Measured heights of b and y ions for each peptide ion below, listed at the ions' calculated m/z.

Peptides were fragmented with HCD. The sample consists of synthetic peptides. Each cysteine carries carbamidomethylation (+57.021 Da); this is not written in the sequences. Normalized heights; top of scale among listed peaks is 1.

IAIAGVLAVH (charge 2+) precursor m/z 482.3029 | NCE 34
{156.077, 0.370} [y1] | {185.128, 1.000} [b2] | {255.145, 0.210} [y2] | {298.213, 0.390} [b3] | {326.182, 0.150} [y3] | {369.250, 0.210} [b4] |
{390.242, 0.030} [y8(2+)] | {439.266, 0.190} [y4] | {525.340, 0.080} [b6] | {595.356, 0.510} [y6] | {666.393, 0.520} [y7] | {779.477, 0.240} [y8] |
{850.515, 0.140} [y9]

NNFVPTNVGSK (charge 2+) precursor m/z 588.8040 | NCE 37
{147.113, 0.040} [y1] | {229.093, 0.690} [b2] | {234.145, 0.030} [y2] | {291.166, 0.120} [y3] | {351.693, 0.060} [y7(2+)] | {376.162, 0.520} [b3] |
{390.235, 0.130} [y4] | {504.278, 0.130} [y5] | {605.325, 0.080} [y6] | {702.378, 1.000} [y7] | {801.446, 0.180} [y8] | {948.515, 0.070} [y9]

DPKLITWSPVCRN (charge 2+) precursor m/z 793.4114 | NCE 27
{213.087, 0.030} [b2] | {289.162, 0.010} [y2] | {341.182, 0.080} [b3] | {449.193, 0.010} [y3] | {454.266, 0.140} [b4] | {567.350, 0.090} [b5] |
{645.314, 0.100} [y5] | {668.398, 0.040} [b6] | {687.372, 0.110} [y11(2+)] | {727.385, 0.100} [b12(2+)] | {732.346, 0.150} [y6] | {735.898, 1.000} [y12(2+)] |
{854.477, 0.030} [b7] | {918.425, 0.120} [y7] | {941.509, 0.020} [b8] | {1019.473, 0.230} [y8] | {1132.557, 0.170} [y9] | {1245.641, 0.080} [y10]

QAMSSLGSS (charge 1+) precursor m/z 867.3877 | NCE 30
{200.103, 1.000} [b2] | {250.103, 0.210} [y3] | {331.143, 0.600} [b3] | {363.187, 0.380} [y4] | {418.175, 0.500} [b4] | {450.219, 0.380} [y5] |
{505.208, 0.450} [b5] | {537.251, 0.510} [y6] | {618.292, 0.340} [b6] | {675.313, 0.200} [b7] | {762.345, 0.210} [b8]